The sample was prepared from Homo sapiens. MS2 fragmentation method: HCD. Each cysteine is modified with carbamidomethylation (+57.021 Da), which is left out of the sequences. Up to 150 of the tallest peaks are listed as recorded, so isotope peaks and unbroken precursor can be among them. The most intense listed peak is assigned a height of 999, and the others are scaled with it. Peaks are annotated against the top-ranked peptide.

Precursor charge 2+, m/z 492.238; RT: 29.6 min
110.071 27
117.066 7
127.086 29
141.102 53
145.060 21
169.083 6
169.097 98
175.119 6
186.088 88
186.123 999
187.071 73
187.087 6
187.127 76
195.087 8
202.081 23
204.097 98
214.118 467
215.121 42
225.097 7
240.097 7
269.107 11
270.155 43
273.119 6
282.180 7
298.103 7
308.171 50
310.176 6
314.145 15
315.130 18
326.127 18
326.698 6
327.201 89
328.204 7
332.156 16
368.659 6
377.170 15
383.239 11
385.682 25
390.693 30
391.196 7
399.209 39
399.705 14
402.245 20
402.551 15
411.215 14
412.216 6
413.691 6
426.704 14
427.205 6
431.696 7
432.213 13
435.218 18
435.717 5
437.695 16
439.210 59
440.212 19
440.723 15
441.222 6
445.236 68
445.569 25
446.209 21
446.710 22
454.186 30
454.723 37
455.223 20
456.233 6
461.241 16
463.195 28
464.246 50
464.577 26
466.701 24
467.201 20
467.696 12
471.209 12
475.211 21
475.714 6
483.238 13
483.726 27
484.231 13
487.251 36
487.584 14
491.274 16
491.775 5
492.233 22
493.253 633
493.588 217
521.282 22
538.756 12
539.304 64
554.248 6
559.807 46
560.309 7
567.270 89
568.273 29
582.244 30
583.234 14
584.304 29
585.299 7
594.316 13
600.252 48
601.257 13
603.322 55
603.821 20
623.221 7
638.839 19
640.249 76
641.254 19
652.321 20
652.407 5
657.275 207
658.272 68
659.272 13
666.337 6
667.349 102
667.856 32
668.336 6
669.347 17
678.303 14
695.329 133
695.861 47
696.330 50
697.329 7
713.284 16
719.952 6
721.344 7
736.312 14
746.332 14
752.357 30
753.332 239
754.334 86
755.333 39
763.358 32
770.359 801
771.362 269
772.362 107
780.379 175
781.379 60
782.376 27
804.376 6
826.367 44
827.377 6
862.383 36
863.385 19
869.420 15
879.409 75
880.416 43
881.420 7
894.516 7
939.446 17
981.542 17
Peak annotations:
204.097  y2 +QG
332.156  y3 +Q
463.195  y4 +M
600.252  y5 +H
657.275  y6 +G
770.359  y7 +L
385.682  y7^2
869.420  y8 +V
435.218  y8^2
214.118  b2 +NV
327.201  b3 +L
521.282  b5 +GH
652.321  b6 +M
780.379  b7 +Q
390.693  b7^2
454.723  b8^2 +Q
186.088  y2-H2O
187.071  y2-NH3
314.145  y3-H2O
315.130  y3-NH3
640.249  y6-NH3
753.332  y7-NH3
377.170  y7-NH3^2
426.704  y8-NH3^2
310.176  b3-NH3
763.358  b7-NH3
446.209  b8-NH3^2
186.123  a2
483.238  precursor-H2O^2
483.726  precursor-NH3^2
195.087  int. GH
269.107  int. HM
308.171  int. LGH
326.127  int. GHM
439.210  int. LGHM
454.186  int. GHMQ
110.071  imm(H)
187.127  a2+i
215.121  b2+i
328.204  b3+i
391.196  b7^2+i
427.205  y8-NH3^2+i
435.717  y8^2+i
440.212  int. LGHM+i
446.710  b8-NH3^2+i
455.223  b8^2+i
484.231  precursor-NH3^2+i
601.257  y5+i
641.254  y6-NH3+i
658.272  y6+i
659.272  y6+2i
754.334  y7-NH3+i
755.333  y7-NH3+2i
771.362  y7+i
772.362  y7+2i
781.379  b7+i
782.376  b7+2i
Interpretation: NVLGHMQQG - very strong, 99%
Mods: none
Calculated mass: 982.4654 Da
Explained intensity: 62%
Cleavages seen: 8 of 8
Neutral mass: 982.461 Da
Stretches of unproven order: none